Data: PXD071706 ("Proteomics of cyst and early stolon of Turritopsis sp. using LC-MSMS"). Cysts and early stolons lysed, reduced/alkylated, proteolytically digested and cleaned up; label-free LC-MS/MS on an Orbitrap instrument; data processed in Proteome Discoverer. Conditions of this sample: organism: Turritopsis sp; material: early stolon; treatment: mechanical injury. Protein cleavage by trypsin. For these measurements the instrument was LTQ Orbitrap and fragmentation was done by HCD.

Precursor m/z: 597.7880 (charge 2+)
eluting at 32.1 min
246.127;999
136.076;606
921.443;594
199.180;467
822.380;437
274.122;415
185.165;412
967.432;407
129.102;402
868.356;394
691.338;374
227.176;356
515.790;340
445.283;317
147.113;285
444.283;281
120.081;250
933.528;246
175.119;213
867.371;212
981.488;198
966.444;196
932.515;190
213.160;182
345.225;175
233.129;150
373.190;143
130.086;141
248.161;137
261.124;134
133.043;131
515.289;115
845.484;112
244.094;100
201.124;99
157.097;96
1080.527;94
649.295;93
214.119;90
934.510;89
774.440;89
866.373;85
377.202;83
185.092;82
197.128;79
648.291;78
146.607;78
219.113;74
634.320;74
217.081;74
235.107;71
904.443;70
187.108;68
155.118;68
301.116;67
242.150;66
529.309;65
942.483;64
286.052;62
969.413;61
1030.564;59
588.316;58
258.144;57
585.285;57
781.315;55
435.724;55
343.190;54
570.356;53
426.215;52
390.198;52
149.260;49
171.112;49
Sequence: C(+57.02)IVMGSSDGLR - firm
Share of listed intensity explained: 28%
Bond coverage: 7 of 10
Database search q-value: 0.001
Ion assignments: 175.119 -> y1+; 345.225 -> y3+; 634.320 -> y6+; 691.338 -> y7+; 822.380 -> y8+; 921.443 -> y9+; 274.122 -> b2+; 373.190 -> b3+; 648.291 -> b6+; 133.043 -> a1+; 246.127 -> a2+